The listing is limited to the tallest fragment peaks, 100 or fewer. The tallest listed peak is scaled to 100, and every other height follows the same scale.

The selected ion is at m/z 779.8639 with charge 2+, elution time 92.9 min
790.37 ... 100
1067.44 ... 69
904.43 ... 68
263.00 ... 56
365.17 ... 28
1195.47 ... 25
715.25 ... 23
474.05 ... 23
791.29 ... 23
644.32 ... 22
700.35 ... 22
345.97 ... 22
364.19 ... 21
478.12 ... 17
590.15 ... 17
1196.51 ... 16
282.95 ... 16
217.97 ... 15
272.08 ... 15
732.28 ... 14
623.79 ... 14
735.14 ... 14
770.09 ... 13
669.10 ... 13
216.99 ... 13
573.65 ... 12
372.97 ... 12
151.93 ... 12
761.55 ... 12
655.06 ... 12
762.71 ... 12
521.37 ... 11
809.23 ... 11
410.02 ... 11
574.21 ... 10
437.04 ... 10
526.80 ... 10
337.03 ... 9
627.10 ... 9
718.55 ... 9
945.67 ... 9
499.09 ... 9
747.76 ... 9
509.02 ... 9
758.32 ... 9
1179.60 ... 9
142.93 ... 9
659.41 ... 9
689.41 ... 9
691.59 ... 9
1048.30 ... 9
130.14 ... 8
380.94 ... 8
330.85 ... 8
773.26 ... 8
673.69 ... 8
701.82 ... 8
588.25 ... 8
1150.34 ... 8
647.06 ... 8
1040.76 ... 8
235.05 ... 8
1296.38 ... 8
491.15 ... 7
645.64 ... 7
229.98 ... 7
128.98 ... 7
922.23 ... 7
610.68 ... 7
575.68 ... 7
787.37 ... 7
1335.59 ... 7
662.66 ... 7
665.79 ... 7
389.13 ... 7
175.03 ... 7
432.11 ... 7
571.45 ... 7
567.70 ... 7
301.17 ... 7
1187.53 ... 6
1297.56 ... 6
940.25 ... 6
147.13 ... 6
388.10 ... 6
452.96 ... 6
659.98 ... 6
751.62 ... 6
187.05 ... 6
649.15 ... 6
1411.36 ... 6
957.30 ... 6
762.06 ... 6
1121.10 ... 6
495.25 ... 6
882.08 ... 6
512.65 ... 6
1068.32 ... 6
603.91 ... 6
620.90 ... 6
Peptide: M(+15.99)DTQYNPTNIFAK
Posterior probability: 0.99
PTMs: oxidation on M1
Theoretical neutral mass: 1557.7133 Da
Error: -0.1 ppm
From protein: Diadenosine tetraphosphate (Ap4A) hydrolase (H16_A0281, Q0KEY9)
Peaks accounted for:
m/z 128.98: y1-18
m/z 147.13: y1
m/z 217.97: y2
m/z 235.05: a2
m/z 263.00: b2
m/z 345.97: b3-18
m/z 364.19: b3
m/z 365.17: y3
m/z 474.05: b4-18
m/z 478.12: y4
m/z 574.21: y5-18
m/z 627.10: a5
m/z 655.06: b5
m/z 790.37: y7
m/z 791.29: y7 isotope
m/z 904.43: y8
m/z 1067.44: y9
m/z 1068.32: y9 isotope
m/z 1195.47: y10
m/z 1196.51: y10 isotope

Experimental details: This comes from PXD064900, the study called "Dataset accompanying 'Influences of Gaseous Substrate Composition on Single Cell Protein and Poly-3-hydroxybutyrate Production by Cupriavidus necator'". Taxon: Cupriavidus necator H16. Recorded for this sample: strain: H16 (ATCC 17699); material: cell pellet; medium: defined minimal medium DSM 55 modified. Protease for the digest: trypsin. What were the spectra measured on? Orbitrap Fusion Lumos. Expect fragment mass errors of up to 0.5 m/z.